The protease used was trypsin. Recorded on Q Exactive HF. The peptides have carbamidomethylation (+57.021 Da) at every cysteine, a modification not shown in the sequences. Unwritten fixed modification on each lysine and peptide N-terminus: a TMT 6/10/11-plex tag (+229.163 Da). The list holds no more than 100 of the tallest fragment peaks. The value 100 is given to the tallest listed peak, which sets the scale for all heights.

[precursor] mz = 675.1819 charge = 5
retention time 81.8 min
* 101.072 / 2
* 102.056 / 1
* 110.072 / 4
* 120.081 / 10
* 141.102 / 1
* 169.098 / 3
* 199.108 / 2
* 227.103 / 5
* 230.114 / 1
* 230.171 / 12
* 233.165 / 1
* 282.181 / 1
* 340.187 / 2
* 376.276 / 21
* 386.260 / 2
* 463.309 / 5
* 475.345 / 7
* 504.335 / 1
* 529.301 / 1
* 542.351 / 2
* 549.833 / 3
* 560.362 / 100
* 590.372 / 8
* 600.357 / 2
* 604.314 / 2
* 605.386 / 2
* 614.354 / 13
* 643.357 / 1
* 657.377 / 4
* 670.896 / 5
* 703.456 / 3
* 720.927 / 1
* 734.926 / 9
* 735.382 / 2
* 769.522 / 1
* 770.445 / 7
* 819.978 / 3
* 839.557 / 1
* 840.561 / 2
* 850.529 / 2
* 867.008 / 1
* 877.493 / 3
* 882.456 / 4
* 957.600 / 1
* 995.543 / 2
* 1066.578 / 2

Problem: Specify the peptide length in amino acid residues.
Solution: Number of residues: 24.

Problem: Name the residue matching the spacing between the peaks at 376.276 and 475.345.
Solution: With a residue mass of 99.068, valine (V) matches the gap of 99.069.

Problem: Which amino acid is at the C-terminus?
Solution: K (lysine).

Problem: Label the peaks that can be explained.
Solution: imm. Q at 101.072 | imm. E at 102.056 | imm. F at 120.081 | whole tag at 230.171 | int(PEI) at 340.187 | y1 at 376.276 | b3^2 at 386.260 | y2 at 475.345 | int(SKP) at 542.351 | b6^2 at 549.833 | y3 at 590.372 | b7^2 at 614.354 | b8^2 at 670.896 | y4 at 703.456 | b9^2 at 734.926 | b10^2 at 770.445 | b11^2 at 819.978 | y5 at 850.529 | b12^2 at 877.493

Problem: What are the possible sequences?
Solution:
1. PSKPTEEIQAVDTQEAPEIFLDVK (confidence 0.99)

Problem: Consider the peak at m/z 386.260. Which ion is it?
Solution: m/z 386.260 is identified as b3^2, representing the first 3 residues (PSK), charge 2+.

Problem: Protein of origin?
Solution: Titin (Ttn, A2ASS6), residues 15461 to 15484.